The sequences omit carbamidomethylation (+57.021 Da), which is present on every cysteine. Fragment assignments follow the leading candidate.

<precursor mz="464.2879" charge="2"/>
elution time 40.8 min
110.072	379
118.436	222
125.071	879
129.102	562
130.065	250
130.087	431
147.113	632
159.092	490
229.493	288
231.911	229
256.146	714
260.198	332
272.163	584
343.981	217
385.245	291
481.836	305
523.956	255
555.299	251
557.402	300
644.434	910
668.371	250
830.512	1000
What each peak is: 129.102: y1-H2O; 130.087: y1-NH3; 147.113: y1; 159.092: imm. W; 256.146: a2; 260.198: y2; 272.163: internal SLA; 385.245: internal SLAL; 555.299: b5; 557.402: y5; 644.434: y6; 668.371: b6; 830.512: y7
Possible sequences:
- PWSLALLK (0.99)
Molecular formula: C46H74N10O10
Calculated mass: 926.5589 Da
Observed mass: 926.561 Da
Termini: one end was not made by the enzyme

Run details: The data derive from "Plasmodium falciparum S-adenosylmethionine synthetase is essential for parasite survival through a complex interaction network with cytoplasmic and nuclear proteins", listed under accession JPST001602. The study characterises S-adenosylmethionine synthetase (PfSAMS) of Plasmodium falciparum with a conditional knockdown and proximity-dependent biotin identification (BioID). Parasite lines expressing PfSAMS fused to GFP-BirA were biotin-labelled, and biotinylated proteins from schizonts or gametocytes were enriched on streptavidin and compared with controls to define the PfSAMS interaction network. Conditions of this sample: organism: Plasmodium falciparum; strain: NF54; extract: streptavidin pull-down of biotinylated proteins; method: nanoLC-MS/MS Orbitrap Exploris 480 DDA positive mode. Proteins were proteolysed with trypsin. Fragmentation was carried out by HCD.